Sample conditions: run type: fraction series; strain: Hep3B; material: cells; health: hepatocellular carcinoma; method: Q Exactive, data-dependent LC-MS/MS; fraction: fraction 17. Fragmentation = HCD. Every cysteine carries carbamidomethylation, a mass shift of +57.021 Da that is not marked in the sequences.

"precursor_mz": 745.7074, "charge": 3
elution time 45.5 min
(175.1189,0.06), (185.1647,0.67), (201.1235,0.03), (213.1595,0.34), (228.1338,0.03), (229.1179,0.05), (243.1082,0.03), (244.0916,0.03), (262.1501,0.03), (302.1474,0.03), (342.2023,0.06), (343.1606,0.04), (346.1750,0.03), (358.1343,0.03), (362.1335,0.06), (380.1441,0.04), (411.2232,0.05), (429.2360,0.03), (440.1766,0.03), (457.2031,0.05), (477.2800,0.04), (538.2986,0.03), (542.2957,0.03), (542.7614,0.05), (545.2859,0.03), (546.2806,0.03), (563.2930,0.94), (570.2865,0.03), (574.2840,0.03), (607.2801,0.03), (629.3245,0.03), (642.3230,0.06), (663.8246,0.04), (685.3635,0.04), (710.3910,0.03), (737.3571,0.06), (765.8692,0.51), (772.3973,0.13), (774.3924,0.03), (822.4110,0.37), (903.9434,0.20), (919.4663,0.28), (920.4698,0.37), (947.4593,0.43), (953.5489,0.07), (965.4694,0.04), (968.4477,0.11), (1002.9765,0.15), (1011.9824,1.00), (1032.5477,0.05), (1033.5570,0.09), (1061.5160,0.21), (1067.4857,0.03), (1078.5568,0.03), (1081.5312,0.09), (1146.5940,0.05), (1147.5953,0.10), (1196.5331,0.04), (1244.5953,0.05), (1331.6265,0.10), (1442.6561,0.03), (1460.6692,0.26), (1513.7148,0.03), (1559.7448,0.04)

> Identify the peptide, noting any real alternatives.
IVESYIGFIESYRDPFGSR (0.99)

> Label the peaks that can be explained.
ion	m/z
y1	175.1189
y2	262.1501
y5	563.2930
y9++	542.7614
y10++	607.2801
y11++	663.8246
y12++	737.3571
y13++	765.8692
y14++	822.4110
y15++	903.9434
y16++	947.4593
y17++	1011.9824
y18++	1061.5160
b2	213.1595
b3	342.2023
b4	429.2360
y3-NH3	302.1474
y5-H2O	545.2859
y9-NH3	1067.4857
y10-NH3	1196.5331
y13-NH3	1513.7148
y17-H2O++	1002.9765
b4-H2O	411.2232
b5-H2O	574.2840
a2	185.1647
internal VE-CO	201.1235
internal VE	229.1179
internal ESY-H2O	362.1335
internal ESY	380.1441
Further peaks fit a co-eluting peptide: VDQNIFSFYLSR (2+), giving b3 343.1606, b4 457.2031, y4 538.2986, b5 570.2865, y5 685.3635, y6 772.3973, y7 919.4663, y8 1032.5477, y9 1146.5940